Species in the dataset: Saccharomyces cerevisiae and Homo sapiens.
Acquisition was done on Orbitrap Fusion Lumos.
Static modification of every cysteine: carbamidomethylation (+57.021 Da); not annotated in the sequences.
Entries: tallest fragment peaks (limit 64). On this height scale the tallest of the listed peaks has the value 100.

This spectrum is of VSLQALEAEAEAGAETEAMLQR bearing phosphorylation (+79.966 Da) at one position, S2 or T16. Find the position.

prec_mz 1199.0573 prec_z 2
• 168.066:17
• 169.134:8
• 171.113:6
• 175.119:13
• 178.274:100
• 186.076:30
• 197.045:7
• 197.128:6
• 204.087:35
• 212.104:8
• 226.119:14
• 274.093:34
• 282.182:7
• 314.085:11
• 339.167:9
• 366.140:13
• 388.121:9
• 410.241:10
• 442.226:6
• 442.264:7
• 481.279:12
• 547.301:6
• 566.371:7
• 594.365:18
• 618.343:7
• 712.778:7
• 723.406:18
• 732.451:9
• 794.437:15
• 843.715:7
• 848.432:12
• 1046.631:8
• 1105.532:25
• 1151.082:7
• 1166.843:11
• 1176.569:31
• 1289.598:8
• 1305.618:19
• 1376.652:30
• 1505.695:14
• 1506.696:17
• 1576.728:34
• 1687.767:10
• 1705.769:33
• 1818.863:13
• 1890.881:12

Modified at S2: VS[Phospho]LQALEAEAEAGAETEAMLQR. y11 at 1176.569, y15 at 1576.728 and y16 at 1705.769 can be matched with the modification on S2, but not with it on T16.

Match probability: 0.99
Fragment ions: y1 = 175.119, b3-H3PO4 = 282.182, b4-H3PO4 = 410.241, int(QALE) = 442.226, b5-H3PO4 = 481.279, y4 = 547.301, b6-H3PO4 = 594.365, y5 = 618.343, b7-H3PO4 = 723.406, b8-H3PO4 = 794.437, y7 = 848.432, y10 = 1105.532, y11 = 1176.569, y12 = 1305.618, y13 = 1376.652, y14 = 1505.695, y14 isotope = 1506.696, y15 = 1576.728, y16-H2O = 1687.767, y16 = 1705.769, y17 = 1818.863